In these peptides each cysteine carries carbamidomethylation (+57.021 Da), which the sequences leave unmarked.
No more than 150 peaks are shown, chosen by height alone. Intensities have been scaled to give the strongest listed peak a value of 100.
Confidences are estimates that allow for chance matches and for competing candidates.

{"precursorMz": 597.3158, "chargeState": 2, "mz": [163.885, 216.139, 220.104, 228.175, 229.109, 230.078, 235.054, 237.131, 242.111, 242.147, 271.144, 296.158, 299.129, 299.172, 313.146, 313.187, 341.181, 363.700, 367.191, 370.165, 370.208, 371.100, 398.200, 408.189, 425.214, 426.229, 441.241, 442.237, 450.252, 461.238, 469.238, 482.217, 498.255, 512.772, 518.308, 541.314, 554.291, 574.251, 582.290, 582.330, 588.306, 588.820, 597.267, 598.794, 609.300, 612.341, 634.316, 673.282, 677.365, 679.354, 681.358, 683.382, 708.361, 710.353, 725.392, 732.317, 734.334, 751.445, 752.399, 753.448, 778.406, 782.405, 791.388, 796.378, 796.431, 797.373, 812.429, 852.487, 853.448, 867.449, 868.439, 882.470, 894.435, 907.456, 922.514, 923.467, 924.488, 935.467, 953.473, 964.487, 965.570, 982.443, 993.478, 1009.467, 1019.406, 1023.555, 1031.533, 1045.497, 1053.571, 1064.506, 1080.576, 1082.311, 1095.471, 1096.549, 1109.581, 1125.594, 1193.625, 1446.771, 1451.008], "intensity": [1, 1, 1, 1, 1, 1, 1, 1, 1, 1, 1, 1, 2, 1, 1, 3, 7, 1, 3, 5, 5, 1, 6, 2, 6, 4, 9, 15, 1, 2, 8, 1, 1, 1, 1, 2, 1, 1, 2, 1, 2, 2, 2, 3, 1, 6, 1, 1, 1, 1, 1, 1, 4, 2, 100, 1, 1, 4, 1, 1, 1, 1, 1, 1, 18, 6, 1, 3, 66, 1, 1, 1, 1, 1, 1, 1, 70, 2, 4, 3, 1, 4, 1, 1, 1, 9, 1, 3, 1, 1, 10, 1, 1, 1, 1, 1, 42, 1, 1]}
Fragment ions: none
Leading candidate: none found
Measured neutral mass: 1192.617 Da

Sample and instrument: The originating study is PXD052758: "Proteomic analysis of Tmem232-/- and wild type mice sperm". This sample is of Mus musculus origin. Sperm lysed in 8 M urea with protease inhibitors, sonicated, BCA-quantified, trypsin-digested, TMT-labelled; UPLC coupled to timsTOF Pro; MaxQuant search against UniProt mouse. The sample: material: sperm from caudal epididymis; time: 8 weeks old; multiplexed genotypes: Tmem232 knockout and wild type. The digest was prepared with trypsin. Run on timsTOF Pro. Processing: isotope clusters collapsed and converted to charge 1; other peaks left as measured.